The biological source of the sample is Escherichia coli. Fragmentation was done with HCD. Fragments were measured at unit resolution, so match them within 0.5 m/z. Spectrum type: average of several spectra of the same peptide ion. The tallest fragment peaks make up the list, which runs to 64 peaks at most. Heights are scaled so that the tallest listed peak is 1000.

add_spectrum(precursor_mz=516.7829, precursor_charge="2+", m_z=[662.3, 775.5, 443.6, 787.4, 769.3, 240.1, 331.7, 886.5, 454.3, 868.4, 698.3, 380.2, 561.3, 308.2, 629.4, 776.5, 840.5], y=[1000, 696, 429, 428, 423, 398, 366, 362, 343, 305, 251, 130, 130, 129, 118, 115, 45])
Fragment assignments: 454.3 -> y4, 662.3 -> y6 +HA, 331.7 -> y6++, 775.5 -> y7 +I, 787.4 -> b7, 886.5 -> b8 +V, 240.1 -> b2-H2O, 561.3 -> b5-H2O, 698.3 -> b6-H2O, 769.3 -> b7-H2O, 868.4 -> b8-H2O, 776.5 -> y7 13C
Candidate sequences:
1) EQIHAHAVK | 99%
PTMs: none
Bond coverage: 5 of 8
Protein: NADH-quinone oxidoreductase subunit L (nuoL, P33607)
Protein positions: 441-449
Organism: Escherichia coli
Order not shown by the fragments: E1-Q2, H4-A5, H6-A7